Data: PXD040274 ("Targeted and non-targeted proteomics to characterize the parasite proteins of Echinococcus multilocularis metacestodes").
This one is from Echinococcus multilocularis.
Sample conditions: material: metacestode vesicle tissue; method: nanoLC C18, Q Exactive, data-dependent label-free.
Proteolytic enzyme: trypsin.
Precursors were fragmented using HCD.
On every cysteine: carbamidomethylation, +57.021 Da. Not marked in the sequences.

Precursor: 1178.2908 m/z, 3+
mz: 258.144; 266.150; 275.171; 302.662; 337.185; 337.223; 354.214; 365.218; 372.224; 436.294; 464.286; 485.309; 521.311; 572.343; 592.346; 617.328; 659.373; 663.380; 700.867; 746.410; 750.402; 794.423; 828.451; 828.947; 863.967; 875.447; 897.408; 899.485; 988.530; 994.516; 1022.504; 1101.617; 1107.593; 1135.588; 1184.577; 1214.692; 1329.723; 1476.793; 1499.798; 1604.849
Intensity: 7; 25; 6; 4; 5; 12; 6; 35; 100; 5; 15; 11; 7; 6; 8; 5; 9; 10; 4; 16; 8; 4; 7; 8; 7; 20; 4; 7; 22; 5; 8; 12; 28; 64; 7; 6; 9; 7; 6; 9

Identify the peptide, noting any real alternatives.
#1 GRPYLFSNSLPPAVVGAAMGAFDLLIESSSLPQK 99%

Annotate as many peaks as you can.
258.144 (y2-NH3) | 266.150 (internal PPA) | 275.171 (y2) | 354.214 (y3-H2O) | 365.218 (internal PPAV) | 372.224 (y3) | 464.286 (internal PPAVV) | 485.309 (y4) | 521.311 (internal PPAVVG) | 572.343 (y5) | 659.373 (y6) | 700.867 (b13++) | 746.410 (y7) | 750.402 (b14++) | 794.423 (y15-NH3++) | 828.451 (b16++) | 828.947 (b16++ isotope) | 863.967 (b17++) | 875.447 (y8) | 899.485 (b18++) | 988.530 (y9) | 994.516 (a9) | 1022.504 (b9) | 1101.617 (y10) | 1107.593 (a10) | 1135.588 (b10) | 1214.692 (y11) | 1329.723 (y12) | 1476.793 (y13) | 1499.798 (b14) | 1604.849 (y15)

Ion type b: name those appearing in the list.
b9, b10, b13, b14, b16, b17 and b18.

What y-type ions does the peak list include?
y2, y3, y4, y5, y6, y7, y8, y9, y10, y11, y12, y13 and y15.

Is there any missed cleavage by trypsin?
It has none.